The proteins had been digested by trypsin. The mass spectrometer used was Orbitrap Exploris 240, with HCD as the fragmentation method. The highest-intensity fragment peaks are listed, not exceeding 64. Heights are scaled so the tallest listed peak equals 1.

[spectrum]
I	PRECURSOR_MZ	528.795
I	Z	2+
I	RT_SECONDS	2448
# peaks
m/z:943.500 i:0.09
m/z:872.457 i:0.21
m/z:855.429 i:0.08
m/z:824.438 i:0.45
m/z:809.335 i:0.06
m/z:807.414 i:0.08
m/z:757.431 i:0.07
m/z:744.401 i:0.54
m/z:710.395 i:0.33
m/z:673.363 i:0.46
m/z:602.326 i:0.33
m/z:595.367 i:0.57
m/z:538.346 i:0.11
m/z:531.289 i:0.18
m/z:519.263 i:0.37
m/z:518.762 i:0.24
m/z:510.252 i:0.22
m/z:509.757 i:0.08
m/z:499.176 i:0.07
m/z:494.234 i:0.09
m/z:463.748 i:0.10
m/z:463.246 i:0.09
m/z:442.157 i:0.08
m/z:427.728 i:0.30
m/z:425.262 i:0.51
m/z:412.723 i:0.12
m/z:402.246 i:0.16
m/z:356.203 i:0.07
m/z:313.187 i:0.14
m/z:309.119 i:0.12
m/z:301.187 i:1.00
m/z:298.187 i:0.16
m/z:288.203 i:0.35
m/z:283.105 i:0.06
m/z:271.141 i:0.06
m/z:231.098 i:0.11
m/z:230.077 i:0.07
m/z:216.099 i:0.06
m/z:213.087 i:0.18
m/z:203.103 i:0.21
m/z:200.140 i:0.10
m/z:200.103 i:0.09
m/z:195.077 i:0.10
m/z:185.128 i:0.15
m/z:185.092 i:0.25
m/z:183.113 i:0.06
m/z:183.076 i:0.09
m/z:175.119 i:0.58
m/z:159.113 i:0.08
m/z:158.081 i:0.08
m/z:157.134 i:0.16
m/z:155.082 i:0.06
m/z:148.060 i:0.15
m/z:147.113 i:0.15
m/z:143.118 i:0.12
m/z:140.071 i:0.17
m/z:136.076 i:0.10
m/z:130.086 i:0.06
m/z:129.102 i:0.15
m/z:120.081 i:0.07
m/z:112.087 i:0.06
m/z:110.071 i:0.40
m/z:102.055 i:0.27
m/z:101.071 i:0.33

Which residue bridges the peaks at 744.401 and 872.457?
The observed gap, 128.056, agrees with the residue mass of glutamine (Q), 128.059.

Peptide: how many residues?
Residue count: 11.

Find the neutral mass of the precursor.
Neutral mass = 2 × (m/z − 1.00728) = 1055.575 Da.

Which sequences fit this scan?
1. LAQAAAEGAVR - 99%

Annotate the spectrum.
y1 at 175.119 | y4 at 402.246 | y5 at 531.289 | y6 at 602.326 | y7 at 673.363 | y8 at 744.401 | y9 at 872.457 | y10 at 943.500 | b2 at 185.128 | b3 at 313.187 | y9-NH3 at 855.429 | y9-H2O^2 at 427.728 | y10-H2O^2 at 463.246 | a2 at 157.134 | AQA internal at 271.141 | Q immonium at 101.071 | E immonium at 102.055 | R-NH3 immonium at 112.087 | y10-H2O^2+i at 463.748

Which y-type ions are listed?
y1, y4, y5, y6, y7, y8, y9 and y10.

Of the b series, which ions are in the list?
b2 and b3.